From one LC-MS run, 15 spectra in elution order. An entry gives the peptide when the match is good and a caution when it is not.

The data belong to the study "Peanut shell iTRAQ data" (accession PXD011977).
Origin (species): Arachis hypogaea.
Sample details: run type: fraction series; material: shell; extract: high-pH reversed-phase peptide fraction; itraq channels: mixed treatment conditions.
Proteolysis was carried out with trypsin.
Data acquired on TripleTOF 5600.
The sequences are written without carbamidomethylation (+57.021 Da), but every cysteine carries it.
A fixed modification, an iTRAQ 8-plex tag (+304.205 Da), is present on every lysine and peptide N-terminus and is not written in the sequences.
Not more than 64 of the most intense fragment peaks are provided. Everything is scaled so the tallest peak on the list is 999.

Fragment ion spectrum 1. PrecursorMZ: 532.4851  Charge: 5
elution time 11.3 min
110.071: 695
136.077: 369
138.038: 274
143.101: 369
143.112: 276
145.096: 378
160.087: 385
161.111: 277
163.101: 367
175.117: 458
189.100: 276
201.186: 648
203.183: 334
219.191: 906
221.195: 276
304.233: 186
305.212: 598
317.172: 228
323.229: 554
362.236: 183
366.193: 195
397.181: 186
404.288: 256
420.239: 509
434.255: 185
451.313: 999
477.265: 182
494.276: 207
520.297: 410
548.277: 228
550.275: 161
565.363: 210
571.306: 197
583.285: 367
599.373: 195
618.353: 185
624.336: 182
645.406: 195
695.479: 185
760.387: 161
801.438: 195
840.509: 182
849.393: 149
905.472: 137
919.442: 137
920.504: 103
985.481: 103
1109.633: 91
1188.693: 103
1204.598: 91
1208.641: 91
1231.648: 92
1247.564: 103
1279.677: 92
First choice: not identified

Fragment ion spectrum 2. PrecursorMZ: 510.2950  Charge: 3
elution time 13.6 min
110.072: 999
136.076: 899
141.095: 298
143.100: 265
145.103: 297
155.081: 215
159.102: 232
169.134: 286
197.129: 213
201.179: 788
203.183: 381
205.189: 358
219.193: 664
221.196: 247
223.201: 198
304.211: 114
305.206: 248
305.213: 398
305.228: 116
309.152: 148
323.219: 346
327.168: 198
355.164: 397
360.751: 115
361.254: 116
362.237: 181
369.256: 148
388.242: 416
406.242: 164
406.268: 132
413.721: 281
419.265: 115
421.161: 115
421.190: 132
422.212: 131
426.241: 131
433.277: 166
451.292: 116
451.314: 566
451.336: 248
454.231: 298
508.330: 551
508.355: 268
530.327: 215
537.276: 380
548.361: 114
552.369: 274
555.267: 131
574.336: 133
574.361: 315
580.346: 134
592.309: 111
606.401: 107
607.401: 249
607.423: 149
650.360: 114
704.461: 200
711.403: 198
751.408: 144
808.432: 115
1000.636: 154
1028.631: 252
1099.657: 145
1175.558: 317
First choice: not identified

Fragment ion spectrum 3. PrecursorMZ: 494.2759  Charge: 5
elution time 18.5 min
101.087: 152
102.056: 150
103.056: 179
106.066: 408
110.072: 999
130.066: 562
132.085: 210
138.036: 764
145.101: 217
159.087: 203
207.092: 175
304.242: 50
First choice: GNTQLFQFLHPKTQVT
How sure: 0.60
Alternatives: none found
Peak assignments: 102.06 y1-H2O, 110.07 immonium H

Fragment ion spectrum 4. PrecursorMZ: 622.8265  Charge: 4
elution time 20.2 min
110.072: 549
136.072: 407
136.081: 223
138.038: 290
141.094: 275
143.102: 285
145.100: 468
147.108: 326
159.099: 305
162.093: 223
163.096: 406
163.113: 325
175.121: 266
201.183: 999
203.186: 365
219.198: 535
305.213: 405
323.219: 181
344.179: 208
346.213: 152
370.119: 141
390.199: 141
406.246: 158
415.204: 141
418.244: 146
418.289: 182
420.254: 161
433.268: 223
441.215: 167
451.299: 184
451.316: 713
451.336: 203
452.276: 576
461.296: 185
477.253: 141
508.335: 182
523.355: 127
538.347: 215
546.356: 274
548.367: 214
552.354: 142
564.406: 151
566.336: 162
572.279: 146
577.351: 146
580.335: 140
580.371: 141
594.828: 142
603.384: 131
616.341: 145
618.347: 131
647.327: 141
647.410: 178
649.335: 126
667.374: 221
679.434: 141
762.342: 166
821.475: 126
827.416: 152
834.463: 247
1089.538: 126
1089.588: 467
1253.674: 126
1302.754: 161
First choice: RDKEYCYDWLK
How sure: 0.70
Alternatives: none found
Peak assignments: 451.32 y1, 564.41 y2, 433.27 y4²⁺, 594.83 y6²⁺, 461.30 b1, 548.37 a2, 618.35 parent-H2O⁴⁺, 305.21 whole tag

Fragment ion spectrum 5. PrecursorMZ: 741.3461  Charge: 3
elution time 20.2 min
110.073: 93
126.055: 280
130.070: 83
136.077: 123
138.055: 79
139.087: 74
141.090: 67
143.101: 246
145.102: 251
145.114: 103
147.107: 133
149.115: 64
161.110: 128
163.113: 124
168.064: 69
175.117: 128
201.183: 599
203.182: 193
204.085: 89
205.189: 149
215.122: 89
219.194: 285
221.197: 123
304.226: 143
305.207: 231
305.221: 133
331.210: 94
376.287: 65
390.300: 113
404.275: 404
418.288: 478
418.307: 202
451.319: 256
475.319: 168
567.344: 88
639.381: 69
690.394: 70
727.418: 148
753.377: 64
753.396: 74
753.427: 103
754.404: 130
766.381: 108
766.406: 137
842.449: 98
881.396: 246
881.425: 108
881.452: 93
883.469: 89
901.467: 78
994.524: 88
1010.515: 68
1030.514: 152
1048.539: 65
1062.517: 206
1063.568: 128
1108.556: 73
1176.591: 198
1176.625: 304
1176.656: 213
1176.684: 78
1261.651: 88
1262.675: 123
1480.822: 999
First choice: unidentified

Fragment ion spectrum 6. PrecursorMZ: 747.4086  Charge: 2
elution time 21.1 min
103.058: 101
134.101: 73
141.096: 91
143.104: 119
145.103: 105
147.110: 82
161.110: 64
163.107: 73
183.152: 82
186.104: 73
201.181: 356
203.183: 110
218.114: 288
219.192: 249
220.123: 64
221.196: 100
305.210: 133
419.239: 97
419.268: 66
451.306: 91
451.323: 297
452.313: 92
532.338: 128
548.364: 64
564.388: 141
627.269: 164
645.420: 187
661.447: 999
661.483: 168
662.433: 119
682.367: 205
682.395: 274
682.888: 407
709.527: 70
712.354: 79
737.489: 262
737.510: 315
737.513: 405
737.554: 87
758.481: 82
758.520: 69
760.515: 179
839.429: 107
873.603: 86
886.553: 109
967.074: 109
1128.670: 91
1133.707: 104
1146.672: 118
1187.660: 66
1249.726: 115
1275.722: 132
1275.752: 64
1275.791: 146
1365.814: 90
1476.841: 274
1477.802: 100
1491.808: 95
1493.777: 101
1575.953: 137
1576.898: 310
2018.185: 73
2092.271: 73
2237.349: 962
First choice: no reliable match

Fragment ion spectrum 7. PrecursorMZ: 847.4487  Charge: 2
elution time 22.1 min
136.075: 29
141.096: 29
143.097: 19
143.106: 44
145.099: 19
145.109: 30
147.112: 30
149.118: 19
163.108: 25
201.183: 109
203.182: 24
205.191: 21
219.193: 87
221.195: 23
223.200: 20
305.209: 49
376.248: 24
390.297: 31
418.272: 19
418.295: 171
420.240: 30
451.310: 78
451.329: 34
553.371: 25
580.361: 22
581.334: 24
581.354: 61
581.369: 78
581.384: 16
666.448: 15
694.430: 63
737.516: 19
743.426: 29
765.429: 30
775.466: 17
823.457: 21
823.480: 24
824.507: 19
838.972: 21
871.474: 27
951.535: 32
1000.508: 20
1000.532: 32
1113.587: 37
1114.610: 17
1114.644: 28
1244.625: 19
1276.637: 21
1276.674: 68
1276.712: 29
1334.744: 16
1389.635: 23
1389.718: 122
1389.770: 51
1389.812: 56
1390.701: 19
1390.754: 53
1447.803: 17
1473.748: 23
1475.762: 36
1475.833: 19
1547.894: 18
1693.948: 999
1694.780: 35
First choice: LFEAWYEK
How sure: 0.90
Alternatives: none found
Elemental formula: C68[13C]14H120N16[15N]2O20
Intensity explained: 50%
Residues the ladder does not order: F2-E3
Peak assignments: 451.31 y1, 580.36 y2, 743.43 y3, 1000.53 y5, 1276.64 y7, 418.30 b1, 694.43 b3, 765.43 b4, 951.54 b5, 1114.61 b6, 390.30 a1, 838.97 parent-NH3²⁺, 1693.95 parent, 136.08 immonium Y, 305.21 whole tag

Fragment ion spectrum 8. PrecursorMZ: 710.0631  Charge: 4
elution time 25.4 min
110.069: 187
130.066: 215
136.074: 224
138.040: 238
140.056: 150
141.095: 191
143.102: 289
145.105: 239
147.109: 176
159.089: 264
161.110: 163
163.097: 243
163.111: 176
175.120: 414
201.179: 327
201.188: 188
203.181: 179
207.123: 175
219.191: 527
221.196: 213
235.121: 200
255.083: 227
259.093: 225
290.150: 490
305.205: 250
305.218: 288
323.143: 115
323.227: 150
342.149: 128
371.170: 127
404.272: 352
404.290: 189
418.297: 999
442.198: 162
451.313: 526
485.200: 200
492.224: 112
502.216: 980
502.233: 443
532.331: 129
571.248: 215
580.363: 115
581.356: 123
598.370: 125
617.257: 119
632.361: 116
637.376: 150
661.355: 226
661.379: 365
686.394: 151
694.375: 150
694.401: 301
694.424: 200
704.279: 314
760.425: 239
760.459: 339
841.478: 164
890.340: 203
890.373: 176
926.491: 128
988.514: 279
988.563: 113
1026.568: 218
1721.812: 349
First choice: unassigned

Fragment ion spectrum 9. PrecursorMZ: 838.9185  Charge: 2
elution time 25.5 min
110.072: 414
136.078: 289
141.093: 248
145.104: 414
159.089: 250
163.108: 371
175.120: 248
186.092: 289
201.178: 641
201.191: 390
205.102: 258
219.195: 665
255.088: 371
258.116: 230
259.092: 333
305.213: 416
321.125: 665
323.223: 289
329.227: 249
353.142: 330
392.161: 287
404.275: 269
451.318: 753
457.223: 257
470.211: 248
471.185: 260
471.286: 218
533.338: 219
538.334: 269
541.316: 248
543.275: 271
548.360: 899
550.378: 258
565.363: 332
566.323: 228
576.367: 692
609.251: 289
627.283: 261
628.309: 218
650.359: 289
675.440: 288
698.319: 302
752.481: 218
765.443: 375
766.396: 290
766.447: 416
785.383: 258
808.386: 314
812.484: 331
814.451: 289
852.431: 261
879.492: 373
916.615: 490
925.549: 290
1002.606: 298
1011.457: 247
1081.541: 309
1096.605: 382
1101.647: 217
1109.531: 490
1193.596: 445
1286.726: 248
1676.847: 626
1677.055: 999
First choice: not identified

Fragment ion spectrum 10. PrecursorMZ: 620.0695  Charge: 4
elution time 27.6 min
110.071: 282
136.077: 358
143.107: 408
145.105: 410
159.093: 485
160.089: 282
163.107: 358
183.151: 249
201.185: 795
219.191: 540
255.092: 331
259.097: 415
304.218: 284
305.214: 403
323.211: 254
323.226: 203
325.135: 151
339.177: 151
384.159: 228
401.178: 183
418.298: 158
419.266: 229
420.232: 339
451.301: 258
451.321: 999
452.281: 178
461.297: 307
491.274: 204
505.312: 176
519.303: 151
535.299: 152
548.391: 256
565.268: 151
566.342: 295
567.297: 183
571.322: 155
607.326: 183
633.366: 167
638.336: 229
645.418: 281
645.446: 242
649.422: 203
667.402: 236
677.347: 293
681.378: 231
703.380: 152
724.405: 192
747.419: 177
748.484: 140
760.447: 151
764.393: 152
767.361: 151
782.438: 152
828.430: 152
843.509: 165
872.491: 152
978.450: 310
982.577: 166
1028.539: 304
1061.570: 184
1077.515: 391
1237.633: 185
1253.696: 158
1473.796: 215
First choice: DAWEDGVIGTNCPIPPK
How sure: 0.90
Alternatives: none found
Elemental formula: C96[13C]14H173N27[15N]2O33S
Intensity explained: 26%
Residues the ladder does not order: E4-G6, I8-I14
Peak assignments: 451.32 y1, 548.39 y2, 645.42 y3, 323.21 y3²⁺, 420.23 b1, 491.27 b2, 677.35 b3, 978.45 b6, 1077.52 b7, 607.33 y8-NH3²⁺, 159.09 immonium W, 305.21 whole tag

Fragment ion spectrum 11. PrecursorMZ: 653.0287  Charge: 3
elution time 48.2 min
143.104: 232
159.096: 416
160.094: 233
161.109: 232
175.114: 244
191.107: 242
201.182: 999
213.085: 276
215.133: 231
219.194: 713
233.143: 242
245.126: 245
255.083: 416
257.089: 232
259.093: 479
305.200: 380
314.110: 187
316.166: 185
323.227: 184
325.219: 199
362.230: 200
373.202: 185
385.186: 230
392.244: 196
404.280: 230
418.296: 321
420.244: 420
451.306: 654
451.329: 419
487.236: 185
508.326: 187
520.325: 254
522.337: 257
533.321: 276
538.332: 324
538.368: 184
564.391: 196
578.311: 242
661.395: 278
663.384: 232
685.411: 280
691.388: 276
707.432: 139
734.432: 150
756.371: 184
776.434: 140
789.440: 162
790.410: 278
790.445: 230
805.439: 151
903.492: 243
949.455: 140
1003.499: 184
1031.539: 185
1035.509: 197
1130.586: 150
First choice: DLQELAGQLFSK
How sure: 0.95
Alternatives: none found
Elemental formula: C74[13C]14H145N21[15N]2O26
Intensity explained: 20%
Residues the ladder does not order: A6-G7, Q8-L9
Peak assignments: 451.33 y1, 538.37 y2, 685.41 y3, 420.24 b1, 533.32 b2, 661.40 b3, 790.41 b4, 903.49 b5, 1031.54 b7, 520.33 y2-H2O, 392.24 a1

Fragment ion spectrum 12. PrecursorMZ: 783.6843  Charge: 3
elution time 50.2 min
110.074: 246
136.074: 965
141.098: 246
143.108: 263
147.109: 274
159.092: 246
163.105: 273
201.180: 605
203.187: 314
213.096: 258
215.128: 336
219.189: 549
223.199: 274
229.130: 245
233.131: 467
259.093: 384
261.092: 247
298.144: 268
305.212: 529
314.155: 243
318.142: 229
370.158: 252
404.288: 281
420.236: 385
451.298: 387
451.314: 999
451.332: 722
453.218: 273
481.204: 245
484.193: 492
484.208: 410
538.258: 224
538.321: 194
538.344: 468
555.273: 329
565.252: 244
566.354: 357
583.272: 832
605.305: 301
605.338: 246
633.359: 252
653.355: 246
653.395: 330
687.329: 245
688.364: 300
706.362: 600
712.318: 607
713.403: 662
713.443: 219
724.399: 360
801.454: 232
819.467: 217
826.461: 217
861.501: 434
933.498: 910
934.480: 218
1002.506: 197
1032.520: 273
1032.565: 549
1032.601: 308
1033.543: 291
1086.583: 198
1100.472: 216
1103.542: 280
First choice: no confident match

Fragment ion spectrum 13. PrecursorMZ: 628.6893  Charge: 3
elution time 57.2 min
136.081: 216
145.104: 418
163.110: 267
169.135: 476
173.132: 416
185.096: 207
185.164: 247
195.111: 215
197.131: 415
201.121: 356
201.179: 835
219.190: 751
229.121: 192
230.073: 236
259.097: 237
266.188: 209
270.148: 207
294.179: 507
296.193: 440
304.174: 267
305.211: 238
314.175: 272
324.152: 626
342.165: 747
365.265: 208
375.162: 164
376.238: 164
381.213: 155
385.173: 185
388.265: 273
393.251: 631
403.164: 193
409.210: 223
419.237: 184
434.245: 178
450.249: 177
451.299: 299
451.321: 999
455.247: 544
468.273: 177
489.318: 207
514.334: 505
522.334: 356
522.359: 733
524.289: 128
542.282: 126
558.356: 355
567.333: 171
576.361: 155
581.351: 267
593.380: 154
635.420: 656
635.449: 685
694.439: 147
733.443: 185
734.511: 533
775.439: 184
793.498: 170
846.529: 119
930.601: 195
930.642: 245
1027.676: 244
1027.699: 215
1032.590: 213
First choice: AISYLGELGLLQFR
How sure: 0.90
Alternatives: none found
Elemental formula: C81[13C]7H142N21[15N]O23
Intensity explained: 8%
Residues the ladder does not order: A1-S3, Y4-L5, G6-E7, G9-L11, Q12-R14
Peak assignments: 450.25 y3, 733.44 y6, 846.53 y7, 1032.59 y9, 576.36 b3, 304.17 y2-H2O, 558.36 b3-H2O, 305.21 whole tag

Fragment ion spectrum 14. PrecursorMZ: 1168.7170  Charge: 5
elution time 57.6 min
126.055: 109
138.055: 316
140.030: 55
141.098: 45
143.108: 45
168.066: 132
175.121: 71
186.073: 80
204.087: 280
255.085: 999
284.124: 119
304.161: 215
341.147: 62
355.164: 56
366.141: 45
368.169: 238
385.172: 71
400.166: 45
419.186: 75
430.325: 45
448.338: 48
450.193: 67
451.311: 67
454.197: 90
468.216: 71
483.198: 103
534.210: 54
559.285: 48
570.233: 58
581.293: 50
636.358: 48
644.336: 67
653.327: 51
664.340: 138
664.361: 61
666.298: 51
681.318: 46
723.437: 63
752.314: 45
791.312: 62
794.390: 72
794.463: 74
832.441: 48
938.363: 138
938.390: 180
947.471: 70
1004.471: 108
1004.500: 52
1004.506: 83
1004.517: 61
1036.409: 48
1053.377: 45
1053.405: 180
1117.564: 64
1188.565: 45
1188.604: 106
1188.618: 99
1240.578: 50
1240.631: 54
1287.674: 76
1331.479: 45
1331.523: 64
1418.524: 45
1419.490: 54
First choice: no confident match

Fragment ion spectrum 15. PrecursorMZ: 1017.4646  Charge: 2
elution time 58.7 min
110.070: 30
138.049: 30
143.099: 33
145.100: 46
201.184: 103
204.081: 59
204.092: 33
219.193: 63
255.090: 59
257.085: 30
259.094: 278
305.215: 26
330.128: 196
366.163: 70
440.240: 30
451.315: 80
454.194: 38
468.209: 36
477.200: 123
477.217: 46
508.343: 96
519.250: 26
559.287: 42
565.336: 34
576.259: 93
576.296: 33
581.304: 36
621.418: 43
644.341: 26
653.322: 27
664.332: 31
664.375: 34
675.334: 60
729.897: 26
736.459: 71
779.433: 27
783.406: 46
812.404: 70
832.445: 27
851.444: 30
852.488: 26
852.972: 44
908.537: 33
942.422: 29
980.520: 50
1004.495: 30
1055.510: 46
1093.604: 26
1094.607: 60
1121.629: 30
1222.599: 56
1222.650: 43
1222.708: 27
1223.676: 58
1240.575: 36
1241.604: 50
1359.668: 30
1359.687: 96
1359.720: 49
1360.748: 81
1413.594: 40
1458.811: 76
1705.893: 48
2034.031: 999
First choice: unknown